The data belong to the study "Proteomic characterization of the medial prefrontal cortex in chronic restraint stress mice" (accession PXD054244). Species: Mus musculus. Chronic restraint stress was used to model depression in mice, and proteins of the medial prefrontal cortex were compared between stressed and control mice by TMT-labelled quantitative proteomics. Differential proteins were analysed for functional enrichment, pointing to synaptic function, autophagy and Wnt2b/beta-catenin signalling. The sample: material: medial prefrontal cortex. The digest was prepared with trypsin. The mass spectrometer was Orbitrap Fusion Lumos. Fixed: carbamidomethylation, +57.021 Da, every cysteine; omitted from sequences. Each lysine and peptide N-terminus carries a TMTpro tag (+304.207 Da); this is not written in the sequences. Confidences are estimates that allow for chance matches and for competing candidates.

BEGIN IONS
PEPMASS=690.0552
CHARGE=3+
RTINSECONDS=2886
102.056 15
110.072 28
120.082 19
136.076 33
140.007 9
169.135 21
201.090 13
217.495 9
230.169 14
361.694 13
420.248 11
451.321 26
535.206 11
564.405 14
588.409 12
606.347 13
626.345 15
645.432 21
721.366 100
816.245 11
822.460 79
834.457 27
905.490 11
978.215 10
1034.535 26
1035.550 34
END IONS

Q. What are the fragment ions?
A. 721.366 b(4), 822.460 y(8), 110.072 imm(H), 834.457 b(5), 1034.535 b(7), 102.056 imm(E), 626.345 y(6), 606.347 b(3), 201.090 internal AE, 905.490 b(6), 420.248 b(1)

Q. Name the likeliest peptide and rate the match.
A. DSVDLAELVPVVGAHSR
Match confidence: 0.99

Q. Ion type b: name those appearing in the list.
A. b1, b3, b4, b5, b6 and b7.

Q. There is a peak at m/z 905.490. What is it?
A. That's b(6) at m/z 905.490, in other words the first 6 residues (DSVDLA), charge 1+.